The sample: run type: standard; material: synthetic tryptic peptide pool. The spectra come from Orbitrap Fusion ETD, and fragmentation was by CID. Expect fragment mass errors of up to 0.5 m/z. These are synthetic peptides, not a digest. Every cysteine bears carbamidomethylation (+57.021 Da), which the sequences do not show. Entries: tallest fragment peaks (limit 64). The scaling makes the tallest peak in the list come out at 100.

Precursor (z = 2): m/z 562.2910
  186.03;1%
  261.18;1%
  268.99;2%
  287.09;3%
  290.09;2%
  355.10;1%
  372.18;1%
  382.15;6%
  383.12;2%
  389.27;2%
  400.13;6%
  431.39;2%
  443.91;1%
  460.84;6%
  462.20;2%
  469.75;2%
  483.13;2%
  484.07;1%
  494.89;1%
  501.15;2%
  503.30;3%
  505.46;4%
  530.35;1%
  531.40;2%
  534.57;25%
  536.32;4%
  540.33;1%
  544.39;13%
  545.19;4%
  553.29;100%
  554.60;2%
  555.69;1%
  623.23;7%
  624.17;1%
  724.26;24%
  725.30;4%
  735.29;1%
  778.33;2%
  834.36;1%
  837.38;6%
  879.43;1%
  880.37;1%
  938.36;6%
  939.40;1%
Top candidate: ANTITSFVDR
ID confidence: very high, 99%
Error: +0.5 ppm
Cleavages seen: 6 of 9
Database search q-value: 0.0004
Neutral mass: 1122.567 Da
Specificity: one end was not made by the enzyme
Order not fixed by the main ion series: A1-N2, V8-R10
Fragment annotation:
  186.03;1% (n/a)
  261.18;1% (n/a)
  268.99;2% (n/a)
  287.09;3% (b3)
  290.09;2% (n/a)
  355.10;1% (n/a)
  372.18;1% (n/a)
  382.15;6% (b4-H2O)
  383.12;2% (n/a)
  389.27;2% (y3)
  400.13;6% (b4)
  431.39;2% (n/a)
  443.91;1% (n/a)
  460.84;6% (y8-H2O²⁺)
  462.20;2% (n/a)
  469.75;2% (n/a)
  483.13;2% (b5-H2O)
  484.07;1% (n/a)
  494.89;1% (n/a)
  501.15;2% (b5)
  503.30;3% (n/a)
  505.46;4% (n/a)
  530.35;1% (n/a)
  531.40;2% (n/a)
  534.57;25% (n/a)
  536.32;4% (y4)
  540.33;1% (n/a)
  544.39;13% (n/a)
  545.19;4% (n/a)
  553.29;100% (parent-H2O²⁺)
  554.60;2% (n/a)
  555.69;1% (n/a)
  623.23;7% (y5)
  624.17;1% (y5 isotope)
  724.26;24% (y6)
  725.30;4% (y6 isotope)
  735.29;1% (n/a)
  778.33;2% (n/a)
  834.36;1% (n/a)
  837.38;6% (y7)
  879.43;1% (n/a)
  880.37;1% (n/a)
  938.36;6% (y8)
  939.40;1% (y8 isotope)